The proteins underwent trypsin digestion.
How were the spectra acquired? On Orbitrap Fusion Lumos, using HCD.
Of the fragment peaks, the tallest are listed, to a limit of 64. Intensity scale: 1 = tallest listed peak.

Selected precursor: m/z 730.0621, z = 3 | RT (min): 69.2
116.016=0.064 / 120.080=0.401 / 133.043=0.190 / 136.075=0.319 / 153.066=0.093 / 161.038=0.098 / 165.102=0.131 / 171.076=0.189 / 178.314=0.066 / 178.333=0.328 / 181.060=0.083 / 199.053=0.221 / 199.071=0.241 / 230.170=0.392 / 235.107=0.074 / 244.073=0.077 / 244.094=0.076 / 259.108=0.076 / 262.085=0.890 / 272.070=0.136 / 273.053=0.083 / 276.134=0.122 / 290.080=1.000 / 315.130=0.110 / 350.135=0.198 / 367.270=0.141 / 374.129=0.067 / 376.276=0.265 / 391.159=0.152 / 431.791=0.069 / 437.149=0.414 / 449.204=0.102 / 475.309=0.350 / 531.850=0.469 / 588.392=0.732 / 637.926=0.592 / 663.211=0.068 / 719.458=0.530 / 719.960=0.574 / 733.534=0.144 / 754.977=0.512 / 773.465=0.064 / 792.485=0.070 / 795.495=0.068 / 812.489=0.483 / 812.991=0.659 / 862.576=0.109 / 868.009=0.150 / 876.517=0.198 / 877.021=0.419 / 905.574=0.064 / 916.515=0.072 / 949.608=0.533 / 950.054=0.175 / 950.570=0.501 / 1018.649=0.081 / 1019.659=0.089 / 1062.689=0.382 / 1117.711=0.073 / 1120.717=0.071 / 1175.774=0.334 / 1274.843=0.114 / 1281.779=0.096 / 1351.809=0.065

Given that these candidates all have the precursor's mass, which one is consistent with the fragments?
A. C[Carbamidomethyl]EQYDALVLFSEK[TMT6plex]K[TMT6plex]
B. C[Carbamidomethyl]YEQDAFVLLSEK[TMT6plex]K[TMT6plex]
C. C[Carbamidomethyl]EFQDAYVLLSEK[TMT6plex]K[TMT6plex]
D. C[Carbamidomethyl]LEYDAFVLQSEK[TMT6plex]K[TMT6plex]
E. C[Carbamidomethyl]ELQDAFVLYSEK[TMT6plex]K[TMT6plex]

Result: C, C[Carbamidomethyl]EFQDAYVLLSEK[TMT6plex]K[TMT6plex]. Per candidate, the matched b and y ions number 9 for A, 13 for B, 20 for C, 7 for D and 9 for E.

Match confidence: 99%
Peak annotations:
- 120.080: F immonium
- 133.043: a1
- 136.075: Y immonium
- 230.170: whole tag
- 235.107: int AY
- 244.094: int QD
- 262.085: a2
- 272.070: b2-H2O
- 276.134: int FQ
- 290.080: b2
- 315.130: int QDA
- 350.135: int DAY
- 367.270: y2 2+
- 376.276: y1
- 391.159: int FQD
- 431.791: y3 2+
- 437.149: b3
- 449.204: int DAYV
- 475.309: y4 2+
- 531.850: y5 2+
- 588.392: y6 2+
- 637.926: y7 2+
- 663.211: b5-NH3
- 719.458: y8 2+
- 719.960: y8 2+ 13C
- 733.534: y2
- 754.977: y9 2+
- 812.489: y10 2+
- 812.991: y10 2+ 13C
- 862.576: y3
- 868.009: y11-NH3 2+
- 876.517: y11 2+
- 949.608: y4
- 950.054: y12 2+
- 1062.689: y5
- 1175.774: y6
- 1274.843: y7